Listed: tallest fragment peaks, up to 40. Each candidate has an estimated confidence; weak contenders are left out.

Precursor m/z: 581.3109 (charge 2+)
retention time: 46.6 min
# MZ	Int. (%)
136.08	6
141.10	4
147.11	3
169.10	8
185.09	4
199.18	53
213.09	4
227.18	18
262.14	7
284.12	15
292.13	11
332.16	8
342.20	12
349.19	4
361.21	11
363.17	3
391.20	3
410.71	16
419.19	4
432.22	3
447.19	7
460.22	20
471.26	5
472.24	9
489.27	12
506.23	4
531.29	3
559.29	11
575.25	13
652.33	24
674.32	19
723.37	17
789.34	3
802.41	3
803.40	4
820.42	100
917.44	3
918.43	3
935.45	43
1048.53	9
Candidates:
1. ILDPAYQVDK 99%
Elemental formula: C53H84N12O17
Error: -0.4 ppm
Matched intensity: 94%
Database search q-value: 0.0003
Protein match: Myosin-binding protein C, slow-type (Mybpc1, A0A571BEN1)
Protein positions: 244-253
Protein's organism: Mus musculus
What each peak is: 820.42 y7, 199.18 a2, 935.45 y8, 652.33 y5, 460.22 int PAYQ, 674.32 int PAYQVD, 227.18 b2, 723.37 y6, 410.71 y7(2+), 284.12 int DPA, 489.27 y4, 342.20 b3, 559.29 int PAYQV, 361.21 y3, 292.13 int YQ, 1048.53 y9, 472.24 y4-NH3, 332.16 int PAY, 169.10 int PA, 262.14 y2, 447.19 int DPAY, 136.08 immonium Y, 471.26 y4-H2O, 506.23 int YQVD, 213.09 int DP, 141.10 int PA-CO, 185.09 int DP-CO, 803.40 y7-NH3, 363.17 int AYQ, 147.11 y1, 917.44 y8-H2O, 391.20 int YQV, 918.43 y8-NH3, 802.41 y7-H2O

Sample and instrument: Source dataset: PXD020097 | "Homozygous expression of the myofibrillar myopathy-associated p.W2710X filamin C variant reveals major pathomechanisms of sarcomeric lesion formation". Taxon: Mus musculus. Recorded for this sample: material: soleus muscle fiber sarcoplasm, laser-microdissected; extract: tryptic digest. Cleaved with trypsin. Mass spectrometer used: Q Exactive.